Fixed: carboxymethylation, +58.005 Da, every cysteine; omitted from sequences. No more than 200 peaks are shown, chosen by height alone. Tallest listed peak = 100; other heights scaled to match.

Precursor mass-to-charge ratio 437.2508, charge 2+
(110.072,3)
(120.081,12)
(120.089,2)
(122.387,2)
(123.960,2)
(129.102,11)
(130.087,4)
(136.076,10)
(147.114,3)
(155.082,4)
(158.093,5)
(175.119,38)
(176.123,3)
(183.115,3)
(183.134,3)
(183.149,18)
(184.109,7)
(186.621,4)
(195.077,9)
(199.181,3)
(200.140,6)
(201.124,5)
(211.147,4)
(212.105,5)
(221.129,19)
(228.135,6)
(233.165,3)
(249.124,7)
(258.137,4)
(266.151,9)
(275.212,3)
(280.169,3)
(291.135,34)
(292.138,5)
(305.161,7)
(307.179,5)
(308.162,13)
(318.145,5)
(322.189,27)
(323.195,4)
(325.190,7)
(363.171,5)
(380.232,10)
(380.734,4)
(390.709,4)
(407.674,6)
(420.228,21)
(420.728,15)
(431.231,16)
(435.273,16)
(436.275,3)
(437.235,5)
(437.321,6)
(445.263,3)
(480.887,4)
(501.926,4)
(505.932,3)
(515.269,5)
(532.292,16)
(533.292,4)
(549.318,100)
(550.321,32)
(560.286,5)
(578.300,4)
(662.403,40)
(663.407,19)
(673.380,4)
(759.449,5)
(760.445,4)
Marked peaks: 175.119 = y1 +R; 322.189 = y2 +F; 435.273 = y3 +L; 549.318 = y4 +N; 662.403 = y5 +L; 759.449 = y6 +P; 380.232 = y6(2+); 212.105 = b2 +NP; 325.190 = b3 +L; 158.093 = y1-17; 305.161 = y2-17; 532.292 = y4-17; 195.077 = b2-17; 307.179 = b3-18; 308.162 = b3-17; 184.109 = a2; 183.149 = internal PL-28; 200.140 = internal LN-28; 211.147 = internal PL; 228.135 = internal LN; 120.081 = Imm-F; 176.123 = y1 iso1; 323.195 = y2 iso1; 380.734 = y6(2+) iso1; 436.275 = y3 iso1; 533.292 = y4-17 iso1; 550.321 = y4 iso1; 663.407 = y5 iso1
Peptide: NPLNLFR [secure]
Modified residues: none
Elemental formula: C40H64N12O10
Monoisotopic mass: 872.4868 Da
Share of listed intensity explained: 62%
Bond coverage: 6 of 6
Neutral mass: 872.487 Da
Order not shown by the fragments: none

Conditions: Species: Homo sapiens. BioID proximity labelling in immortalized human podocytes with BirA-tagged RhoA, Rac1 and Cdc42 baits. Baits cover wild-type, nucleotide-free and constitutively active forms to map interactors of each nucleotide state. Recorded for this sample: material: immortalized podocytes, streptavidin pulldown; treatment: BioID bait Cdc42; genotype: wild type. Digested with trypsin. The mass spectrometer used for acquisition was Orbitrap Fusion.